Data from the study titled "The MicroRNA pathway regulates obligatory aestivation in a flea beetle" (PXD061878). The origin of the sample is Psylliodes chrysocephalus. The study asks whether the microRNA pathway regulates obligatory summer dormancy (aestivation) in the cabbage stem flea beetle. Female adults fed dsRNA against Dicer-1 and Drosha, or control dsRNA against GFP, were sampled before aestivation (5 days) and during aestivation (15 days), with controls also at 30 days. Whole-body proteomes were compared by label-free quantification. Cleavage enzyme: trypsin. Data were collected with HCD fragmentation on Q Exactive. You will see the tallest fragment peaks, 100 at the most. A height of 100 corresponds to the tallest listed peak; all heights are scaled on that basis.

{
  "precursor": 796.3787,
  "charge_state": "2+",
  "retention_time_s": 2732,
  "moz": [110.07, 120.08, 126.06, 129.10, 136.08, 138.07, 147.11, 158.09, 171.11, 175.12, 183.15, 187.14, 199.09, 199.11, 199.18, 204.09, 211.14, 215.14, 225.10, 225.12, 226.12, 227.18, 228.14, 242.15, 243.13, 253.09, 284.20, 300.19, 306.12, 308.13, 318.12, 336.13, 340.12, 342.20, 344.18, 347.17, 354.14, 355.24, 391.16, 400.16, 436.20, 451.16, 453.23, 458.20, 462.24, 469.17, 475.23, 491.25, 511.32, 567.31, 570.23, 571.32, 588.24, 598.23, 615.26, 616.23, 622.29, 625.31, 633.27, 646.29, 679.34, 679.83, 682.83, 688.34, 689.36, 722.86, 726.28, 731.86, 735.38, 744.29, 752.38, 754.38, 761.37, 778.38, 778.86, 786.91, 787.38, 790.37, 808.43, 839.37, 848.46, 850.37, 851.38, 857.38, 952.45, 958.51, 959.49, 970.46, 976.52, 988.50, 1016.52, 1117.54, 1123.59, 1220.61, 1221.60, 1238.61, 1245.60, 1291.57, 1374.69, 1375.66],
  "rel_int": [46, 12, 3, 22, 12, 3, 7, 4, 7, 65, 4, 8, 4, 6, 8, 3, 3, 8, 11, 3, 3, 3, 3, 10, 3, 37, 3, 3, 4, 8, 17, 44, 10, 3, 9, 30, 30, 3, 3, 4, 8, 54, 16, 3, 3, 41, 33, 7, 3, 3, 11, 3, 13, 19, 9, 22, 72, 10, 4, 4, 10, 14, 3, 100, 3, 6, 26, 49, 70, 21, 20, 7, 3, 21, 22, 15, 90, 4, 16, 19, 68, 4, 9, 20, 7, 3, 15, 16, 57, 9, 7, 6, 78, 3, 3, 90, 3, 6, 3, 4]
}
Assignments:
  175.12 y1
  347.17 y3
  475.23 y4
  622.29 y5
  735.38 y6
  848.46 y7
  976.52 y8
  1123.59 y9
  1238.61 y10
  1375.66 y11
  688.34 y11++
  731.86 y12++
  354.14 b3
  469.17 b4
  616.23 b5
  744.29 b6
  857.38 b7
  970.46 b8
  1117.54 b9
  1245.60 b10
  158.09 y1-NH3
  458.20 y4-NH3
  958.51 y8-H2O
  959.49 y8-NH3
  1220.61 y10-H2O
  1221.60 y10-NH3
  679.34 y11-H2O++
  679.83 y11-NH3++
  336.13 b3-H2O
  451.16 b4-H2O
  598.23 b5-H2O
  726.28 b6-H2O
  839.37 b7-H2O
  952.45 b8-H2O
  588.24 a5
  787.38 precursor-H2O++
  199.18 int LL-CO
  225.10 int SH
  227.18 int LL
  242.15 int QL
  253.09 int HD
  340.12 int SHD
  355.24 int QLL
  391.16 int DFQ
  400.16 int HDF
  110.07 immonium H
  120.08 immonium F
Call: ESHDFQLLFQGDR - 0.99
Formula: C70H102N20O23
Theoretical neutral mass: 1590.7427 Da
Precursor mass error: +0.1 ppm
Intensity explained: 78%
Protein: Ig-like domain-containing protein (PSYICH_LOCUS13317, A0A9P0D3B4)
Observed mass: 1590.743 Da
Order taken from the database: G11-D12